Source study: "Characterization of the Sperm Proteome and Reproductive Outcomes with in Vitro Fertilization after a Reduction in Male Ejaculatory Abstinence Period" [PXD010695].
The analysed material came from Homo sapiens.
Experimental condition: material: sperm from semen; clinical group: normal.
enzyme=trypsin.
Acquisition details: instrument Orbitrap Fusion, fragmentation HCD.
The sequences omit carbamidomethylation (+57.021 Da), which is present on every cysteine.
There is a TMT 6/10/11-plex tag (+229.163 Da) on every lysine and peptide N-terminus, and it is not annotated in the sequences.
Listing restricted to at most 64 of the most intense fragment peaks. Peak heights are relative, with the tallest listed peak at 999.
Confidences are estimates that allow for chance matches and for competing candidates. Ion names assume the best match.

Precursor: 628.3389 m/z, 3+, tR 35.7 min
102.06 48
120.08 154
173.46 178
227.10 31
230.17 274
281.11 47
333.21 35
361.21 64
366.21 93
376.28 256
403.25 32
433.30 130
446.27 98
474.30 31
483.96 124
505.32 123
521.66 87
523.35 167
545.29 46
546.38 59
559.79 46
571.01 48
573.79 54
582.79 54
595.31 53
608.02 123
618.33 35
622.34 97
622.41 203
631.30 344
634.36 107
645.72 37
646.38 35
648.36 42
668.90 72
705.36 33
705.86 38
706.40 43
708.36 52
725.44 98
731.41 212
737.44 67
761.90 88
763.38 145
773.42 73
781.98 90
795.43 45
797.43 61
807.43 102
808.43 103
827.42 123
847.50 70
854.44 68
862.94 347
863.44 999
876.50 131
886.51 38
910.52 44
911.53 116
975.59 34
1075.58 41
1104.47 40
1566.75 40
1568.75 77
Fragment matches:
mz,ion
376.28,y1
523.35,y2
622.41,y3
737.44,y4
618.33,y8++
705.36,y10++
761.90,y11++
361.21,b1
474.30,b2
648.36,b4
795.43,b5
333.21,a1
622.34,precursor-H2O+++
120.08,Imm-F
230.17,intact tag
705.86,y10++ isotope
Top candidate: MLSSFLSEDVFK, carrying a sodium ion in place of a proton (+21.982 Da) at an undetermined site, 90%
From protein: Aminopeptidase N (ANPEP, P15144)
Species: Homo sapiens